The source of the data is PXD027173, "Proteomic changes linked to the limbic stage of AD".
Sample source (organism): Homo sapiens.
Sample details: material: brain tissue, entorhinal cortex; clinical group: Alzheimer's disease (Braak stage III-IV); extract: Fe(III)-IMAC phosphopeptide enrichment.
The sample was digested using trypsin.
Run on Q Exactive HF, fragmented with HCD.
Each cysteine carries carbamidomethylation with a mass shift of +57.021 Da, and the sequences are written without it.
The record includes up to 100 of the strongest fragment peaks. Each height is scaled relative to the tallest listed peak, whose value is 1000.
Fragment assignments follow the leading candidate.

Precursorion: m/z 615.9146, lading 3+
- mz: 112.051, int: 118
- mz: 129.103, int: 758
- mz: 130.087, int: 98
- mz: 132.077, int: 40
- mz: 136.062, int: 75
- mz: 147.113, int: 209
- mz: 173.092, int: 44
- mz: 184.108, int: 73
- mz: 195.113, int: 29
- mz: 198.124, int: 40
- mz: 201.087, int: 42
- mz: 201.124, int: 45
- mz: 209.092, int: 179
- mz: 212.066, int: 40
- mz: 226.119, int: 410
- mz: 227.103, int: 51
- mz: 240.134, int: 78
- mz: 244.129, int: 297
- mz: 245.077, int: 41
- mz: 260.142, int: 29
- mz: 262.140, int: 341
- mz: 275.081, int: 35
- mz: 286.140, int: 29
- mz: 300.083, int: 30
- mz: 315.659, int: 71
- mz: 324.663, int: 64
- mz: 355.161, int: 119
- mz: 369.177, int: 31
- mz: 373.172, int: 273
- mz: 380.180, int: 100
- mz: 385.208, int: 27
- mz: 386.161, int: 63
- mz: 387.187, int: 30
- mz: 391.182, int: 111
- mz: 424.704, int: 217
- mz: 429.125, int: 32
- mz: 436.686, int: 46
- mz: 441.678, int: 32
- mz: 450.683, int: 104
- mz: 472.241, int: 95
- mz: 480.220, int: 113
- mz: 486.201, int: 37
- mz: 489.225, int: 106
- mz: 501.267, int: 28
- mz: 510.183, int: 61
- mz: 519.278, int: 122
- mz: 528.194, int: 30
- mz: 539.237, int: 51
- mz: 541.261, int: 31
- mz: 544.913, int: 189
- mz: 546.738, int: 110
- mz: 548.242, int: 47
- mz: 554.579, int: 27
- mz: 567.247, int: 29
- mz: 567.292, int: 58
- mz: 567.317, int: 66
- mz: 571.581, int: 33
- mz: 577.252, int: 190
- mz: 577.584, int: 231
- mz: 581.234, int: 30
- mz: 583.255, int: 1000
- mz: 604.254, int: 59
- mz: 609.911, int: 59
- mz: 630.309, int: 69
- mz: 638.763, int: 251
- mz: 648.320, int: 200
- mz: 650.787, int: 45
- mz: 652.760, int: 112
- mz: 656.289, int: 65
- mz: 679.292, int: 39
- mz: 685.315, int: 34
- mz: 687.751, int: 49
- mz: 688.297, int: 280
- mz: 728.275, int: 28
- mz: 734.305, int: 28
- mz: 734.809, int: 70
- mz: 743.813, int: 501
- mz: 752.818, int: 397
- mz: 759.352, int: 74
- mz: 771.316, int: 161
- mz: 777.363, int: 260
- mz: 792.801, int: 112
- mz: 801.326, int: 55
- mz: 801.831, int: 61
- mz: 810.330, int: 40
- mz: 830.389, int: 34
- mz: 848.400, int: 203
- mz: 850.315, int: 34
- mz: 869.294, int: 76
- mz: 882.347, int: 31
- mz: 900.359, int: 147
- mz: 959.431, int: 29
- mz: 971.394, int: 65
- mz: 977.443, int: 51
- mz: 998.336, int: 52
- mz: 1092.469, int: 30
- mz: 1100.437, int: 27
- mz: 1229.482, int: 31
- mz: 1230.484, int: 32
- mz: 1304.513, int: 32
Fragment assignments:
147.113 → y1 +K
262.140 → y2 +D
391.182 → y3 +E
519.278 → y4 +K
260.142 → y4++
648.320 → y5 +E
324.663 → y5++
777.363 → y6 +E
848.400 → y7 +A
424.704 → y7++
977.443 → y8 +E
489.225 → y8++
1092.469 → y9 +D
546.738 → y9++
604.254 → y10++ +D
687.751 → y11++ +S[Phospho]
244.129 → b2 +DK
373.172 → b3 +E
472.241 → b4 +V
869.294 → b7 +S[Phospho]DD
998.336 → b8 +E
728.275 → b12++
792.801 → b13++ +E
850.315 → b14++ +D
129.103 → y1-H2O
130.087 → y1-NH3
501.267 → y4-H2O
630.309 → y5-H2O
315.659 → y5-H2O++
759.352 → y6-H2O
380.180 → y6-H2O++
830.389 → y7-H2O
959.431 → y8-H2O
480.220 → y8-H2O++
638.763 → y11-H3PO4++
688.297 → y12-H3PO4++
752.818 → y13-H3PO4++
226.119 → b2-H2O
227.103 → b2-NH3
355.161 → b3-H2O
541.261 → b5-H3PO4
656.289 → b6-H3PO4
771.316 → b7-H3PO4
386.161 → b7-H3PO4++
900.359 → b8-H3PO4
450.683 → b8-H3PO4++
971.394 → b9-H3PO4
486.201 → b9-H3PO4++
1100.437 → b10-H3PO4
1229.482 → b11-H3PO4
679.292 → b12-H3PO4++
743.813 → b13-H3PO4++
801.326 → b14-H3PO4++
583.255 → precursor-H3PO4+++
609.911 → precursor-H2O+++
173.092 → int(EA-CO)
201.087 → int(EA)
245.077 → int(DE)
369.177 → int(EEK-H2O)
387.187 → int(EEK)
801.831 → b14-H3PO4++ M+1
1230.484 → b11-H3PO4 M+1
Possible peptides:
  DKEVS[Phospho]DDEAEEKEDK, firm
Modifications: phosphorylation on S5
Molecular formula: C70H113N18O38P
Calculated monoisotopic mass: 1844.7201 Da
Bond coverage: 13 of 14
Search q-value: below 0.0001
Species: Homo sapiens
Neutral mass: 1844.722 Da
Order not shown by the fragments: D1-K2